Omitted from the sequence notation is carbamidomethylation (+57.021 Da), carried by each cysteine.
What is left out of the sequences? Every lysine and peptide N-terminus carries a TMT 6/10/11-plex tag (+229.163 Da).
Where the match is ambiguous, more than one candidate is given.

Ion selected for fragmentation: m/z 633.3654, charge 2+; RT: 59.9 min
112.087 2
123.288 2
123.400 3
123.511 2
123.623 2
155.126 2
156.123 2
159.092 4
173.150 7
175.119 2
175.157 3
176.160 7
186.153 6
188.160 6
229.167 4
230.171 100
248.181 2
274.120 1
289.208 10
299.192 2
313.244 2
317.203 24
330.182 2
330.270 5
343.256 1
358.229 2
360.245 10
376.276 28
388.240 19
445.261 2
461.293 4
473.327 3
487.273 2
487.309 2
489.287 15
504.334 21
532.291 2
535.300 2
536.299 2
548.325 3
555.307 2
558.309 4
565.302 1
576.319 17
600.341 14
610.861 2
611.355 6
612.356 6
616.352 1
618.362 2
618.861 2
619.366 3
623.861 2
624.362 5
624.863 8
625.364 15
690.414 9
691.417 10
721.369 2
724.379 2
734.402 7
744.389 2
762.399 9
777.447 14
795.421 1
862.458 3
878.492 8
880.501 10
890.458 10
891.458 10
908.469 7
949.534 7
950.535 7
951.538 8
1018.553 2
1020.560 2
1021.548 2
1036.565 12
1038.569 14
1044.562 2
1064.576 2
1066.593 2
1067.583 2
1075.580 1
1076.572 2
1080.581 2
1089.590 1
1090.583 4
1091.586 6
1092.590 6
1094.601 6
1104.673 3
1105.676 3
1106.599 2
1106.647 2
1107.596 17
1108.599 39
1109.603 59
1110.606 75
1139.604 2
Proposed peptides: {"SATSWQK": "99%"}
Chemical formula: C51[13C]8H94N12[15N]2O16
Calculated monoisotopic mass: 1264.7181 Da
Matched intensity: 46%
Cleavages seen: 6 of 6
Assigned peaks:
230.171  intact tag
376.276  y1
317.203  b1
504.334  y2
388.240  b2
576.319  b4
489.287  b3
777.447  y4
891.458  b6 iso1
360.245  a2
890.458  b6
289.208  a1
690.414  y3
762.399  b5
951.538  y6 iso2
878.492  y5
624.863  precursor-H2O^2 iso1
950.535  y6 iso1
949.534  y6
734.402  a5
624.362  precursor-H2O^2
461.293  a3
558.309  b4-H2O
159.092  imm(W)
548.325  a4
862.458  a6
744.389  b5-H2O
487.309  y2-NH3

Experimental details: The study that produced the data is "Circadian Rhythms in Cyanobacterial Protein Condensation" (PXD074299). In terms of species, the sample is from Synechococcus elongatus PCC 7942 = FACHB-805. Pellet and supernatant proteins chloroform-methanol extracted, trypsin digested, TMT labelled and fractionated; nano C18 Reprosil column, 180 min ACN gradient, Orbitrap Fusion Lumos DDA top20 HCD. Sample details: strain: PCC 7942; time: dusk; extract: insoluble pellet fraction. The enzyme used for digestion was trypsin. Peptides were fragmented with HCD and the spectra were recorded on Orbitrap Fusion Lumos.